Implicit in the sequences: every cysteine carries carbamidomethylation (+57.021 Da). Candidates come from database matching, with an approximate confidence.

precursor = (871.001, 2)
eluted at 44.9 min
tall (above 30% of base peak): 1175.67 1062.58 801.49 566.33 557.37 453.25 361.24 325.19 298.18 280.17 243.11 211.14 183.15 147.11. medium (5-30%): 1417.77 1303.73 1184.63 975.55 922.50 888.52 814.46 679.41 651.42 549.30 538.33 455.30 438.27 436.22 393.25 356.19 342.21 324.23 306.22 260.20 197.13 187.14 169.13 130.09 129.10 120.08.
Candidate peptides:
#1 IPLNQISSSPFPVTIK: very high, 99%
Modifications: none; Elemental formula: C81H133N19O23; Calculated mass: 1739.9822 Da; Explained intensity: 94%; Protein's organism: Aliivibrio salmonicida; Precursor neutral mass: 1739.987 Da; Residues the ladder does not order: P10-F11, P12-V13
Matched peaks: F immonium 120.08, y1-H2O 129.10, y1-NH3 130.09, y1 147.11, internal-PV-CO 169.13, a2 183.15, internal-PV 197.13, b2 211.14, internal-NQ 243.11, y2 260.20, internal-PVT-H2O 280.17, internal-PVT 298.18, b3-H2O 306.22, b3 324.23, internal-PLN 325.19, internal-LNQ 356.19, y3 361.24, b4 438.27, internal-PLNQ 453.25, a5 538.33, b5-NH3 549.30, y5 557.37, b5 566.33, a6 651.42, b6 679.41, y7 801.49, y15++ 814.46, y8 888.52, b9-H2O 922.50, y9 975.55, y10 1062.58, y11 1175.67, b11 1184.63, y12 1303.73, y13 1417.77

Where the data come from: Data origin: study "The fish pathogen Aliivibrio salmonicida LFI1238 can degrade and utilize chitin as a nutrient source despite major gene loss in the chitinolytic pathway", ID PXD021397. Taxonomy: Aliivibrio salmonicida LFI1238. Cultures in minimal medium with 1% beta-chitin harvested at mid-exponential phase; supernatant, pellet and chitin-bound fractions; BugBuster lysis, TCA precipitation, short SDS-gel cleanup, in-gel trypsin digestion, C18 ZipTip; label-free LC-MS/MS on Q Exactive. Experimental condition: strain: LFI1238; medium: minimal medium with 1% beta-chitin as sole carbon source; time: mid-exponential phase. The peptides result from digestion with trypsin. The instrument in this experiment was Q Exactive; ions were fragmented by HCD.